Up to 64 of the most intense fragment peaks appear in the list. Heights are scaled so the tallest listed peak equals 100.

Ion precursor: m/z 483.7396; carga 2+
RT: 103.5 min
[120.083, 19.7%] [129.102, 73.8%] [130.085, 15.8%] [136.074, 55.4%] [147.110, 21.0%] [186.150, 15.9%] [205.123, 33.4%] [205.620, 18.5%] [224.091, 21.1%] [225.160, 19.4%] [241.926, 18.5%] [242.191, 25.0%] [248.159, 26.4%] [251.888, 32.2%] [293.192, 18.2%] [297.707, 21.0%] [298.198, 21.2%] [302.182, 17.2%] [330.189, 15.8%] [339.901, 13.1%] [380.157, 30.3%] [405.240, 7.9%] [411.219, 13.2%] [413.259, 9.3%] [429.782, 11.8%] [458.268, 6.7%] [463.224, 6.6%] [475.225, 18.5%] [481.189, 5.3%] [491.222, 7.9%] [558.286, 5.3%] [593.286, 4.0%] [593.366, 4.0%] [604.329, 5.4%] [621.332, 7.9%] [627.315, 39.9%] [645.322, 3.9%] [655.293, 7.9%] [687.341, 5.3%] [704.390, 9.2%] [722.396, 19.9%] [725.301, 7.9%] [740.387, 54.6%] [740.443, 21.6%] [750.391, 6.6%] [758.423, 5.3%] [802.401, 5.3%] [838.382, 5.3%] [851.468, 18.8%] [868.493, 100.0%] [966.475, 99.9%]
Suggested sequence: KLS(+79.97)FYTK
Probability: 50%
Next best: KIS(+79.97)FYTK (confidence 50%)
Leucine and isoleucine cannot be told apart here.
Neutral mass: 965.465 Da
Peak identities, taking the likeliest candidate:
mz,ion
248.159,y_2
411.219,y_3
558.286,y_4
725.301,y_5
838.382,y_6
242.191,b_2
129.102,y_1-H2O
130.085,y_1-NH3
627.315,y_5-H3PO4
740.387,y_6-H3PO4
225.160,b_2-NH3
458.268,b_4-H3PO4
621.332,b_5-H3PO4
722.396,b_6-H3PO4
475.225,p-NH3++
966.475,p
120.083,imm F
136.074,imm Y

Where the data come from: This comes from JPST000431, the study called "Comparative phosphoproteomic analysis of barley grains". Recorded for this sample: organism: Hordeum vulgare; material: seed embryo; extract: phosphopeptide enrichment (HAMMOC). Digest: trypsin. Spectra from TripleTOF 5600.